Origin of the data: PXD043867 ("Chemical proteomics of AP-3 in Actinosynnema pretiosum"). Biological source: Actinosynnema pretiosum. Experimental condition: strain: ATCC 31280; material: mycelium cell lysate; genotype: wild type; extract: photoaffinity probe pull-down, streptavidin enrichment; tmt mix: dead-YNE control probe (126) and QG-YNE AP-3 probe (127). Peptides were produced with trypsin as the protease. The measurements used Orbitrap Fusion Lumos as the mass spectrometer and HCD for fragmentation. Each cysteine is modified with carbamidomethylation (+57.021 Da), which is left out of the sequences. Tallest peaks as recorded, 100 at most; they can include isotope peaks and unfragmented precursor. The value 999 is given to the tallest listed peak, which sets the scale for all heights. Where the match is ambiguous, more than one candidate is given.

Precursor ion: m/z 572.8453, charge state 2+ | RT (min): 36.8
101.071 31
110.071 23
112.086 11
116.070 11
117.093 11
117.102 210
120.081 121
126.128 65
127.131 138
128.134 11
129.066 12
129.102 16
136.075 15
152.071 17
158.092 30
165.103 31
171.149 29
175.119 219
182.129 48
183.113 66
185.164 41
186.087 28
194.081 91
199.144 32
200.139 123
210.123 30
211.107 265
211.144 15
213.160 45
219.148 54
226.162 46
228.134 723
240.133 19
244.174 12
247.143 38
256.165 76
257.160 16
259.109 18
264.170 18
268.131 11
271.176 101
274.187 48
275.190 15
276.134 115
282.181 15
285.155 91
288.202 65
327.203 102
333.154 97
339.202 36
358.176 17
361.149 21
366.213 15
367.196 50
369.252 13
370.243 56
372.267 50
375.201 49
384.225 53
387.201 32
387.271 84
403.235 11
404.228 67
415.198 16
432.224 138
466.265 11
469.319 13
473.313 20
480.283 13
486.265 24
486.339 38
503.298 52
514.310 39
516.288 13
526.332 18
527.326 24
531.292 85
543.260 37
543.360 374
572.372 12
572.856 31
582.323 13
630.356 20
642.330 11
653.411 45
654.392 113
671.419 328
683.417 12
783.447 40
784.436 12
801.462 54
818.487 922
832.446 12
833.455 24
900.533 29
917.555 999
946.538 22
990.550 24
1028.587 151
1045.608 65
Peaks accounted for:
Q immonium: 101.071
R-NH3 immonium: 112.086
F immonium: 120.081
y1-NH3+: 158.092
internal VV-CO: 171.149
y1+: 175.119
internal VI-CO: 185.164
internal QG: 186.087
internal VV: 199.144
a2+: 200.139
b2-H2O+: 210.123
b2-NH3+: 211.107
internal VI: 213.160
internal VF-CO: 219.148
b2+: 228.134
internal VF: 247.143
internal GVV: 256.165
y2-NH3+: 271.176
internal FQ: 276.134
internal QGV: 285.155
y2+: 288.202
b3+: 327.203
internal FQG: 333.154
internal GVVI: 369.252
y3-NH3+: 370.243
internal QVF: 375.201
internal QGVV: 384.225
y3+: 387.271
internal VFQG: 432.224
y4+: 486.339
y5-NH3+: 526.332
y5+: 543.360
b6-NH3+: 642.330
y6-NH3+: 654.392
y6+: 671.419
y7-NH3+: 801.462
y7+: 818.487
y8-NH3+: 900.533
y8+: 917.555
y9-NH3+: 1028.587
y9+: 1045.608
Putative peptide: VQVFQGVVIR
Probability correct: 99%
Modifications: none; Mass error: -0.3 ppm; Cleavages seen: 9 of 9; Measured neutral mass: 1143.676 Da; Order not shown by the fragments: none